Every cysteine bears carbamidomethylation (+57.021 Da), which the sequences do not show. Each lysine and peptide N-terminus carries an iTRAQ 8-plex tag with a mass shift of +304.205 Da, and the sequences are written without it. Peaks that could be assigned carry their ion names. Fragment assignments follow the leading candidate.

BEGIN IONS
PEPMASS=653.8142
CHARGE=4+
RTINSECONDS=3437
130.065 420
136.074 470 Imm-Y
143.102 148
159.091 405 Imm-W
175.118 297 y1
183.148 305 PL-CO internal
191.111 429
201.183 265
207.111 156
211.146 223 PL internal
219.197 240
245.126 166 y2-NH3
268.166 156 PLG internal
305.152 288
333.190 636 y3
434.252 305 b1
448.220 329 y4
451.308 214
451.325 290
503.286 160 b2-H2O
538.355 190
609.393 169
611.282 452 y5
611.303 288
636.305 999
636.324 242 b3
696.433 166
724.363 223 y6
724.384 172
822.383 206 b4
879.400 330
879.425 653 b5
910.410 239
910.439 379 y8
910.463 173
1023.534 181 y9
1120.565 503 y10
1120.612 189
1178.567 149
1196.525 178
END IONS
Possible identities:
- ESDWGFTSFMPLGELYDASR, 0.99
Modified residues: only the fixed ones
Elemental formula: C111[13C]7H170N27[15N]O37S
Theoretical neutral mass: 2611.2208 Da
Mass error: +2.7 ppm
Share of listed intensity explained: 52%
Measured neutral mass: 2611.228 Da

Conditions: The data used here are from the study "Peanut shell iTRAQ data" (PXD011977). Sample origin: Arachis hypogaea. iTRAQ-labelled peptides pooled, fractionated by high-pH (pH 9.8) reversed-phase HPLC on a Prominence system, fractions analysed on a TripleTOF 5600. Conditions of this sample: run type: fraction series; material: shell; extract: high-pH reversed-phase peptide fraction; itraq channels: mixed treatment conditions. Protein digestion was performed with trypsin. The instrument used was TripleTOF 5600.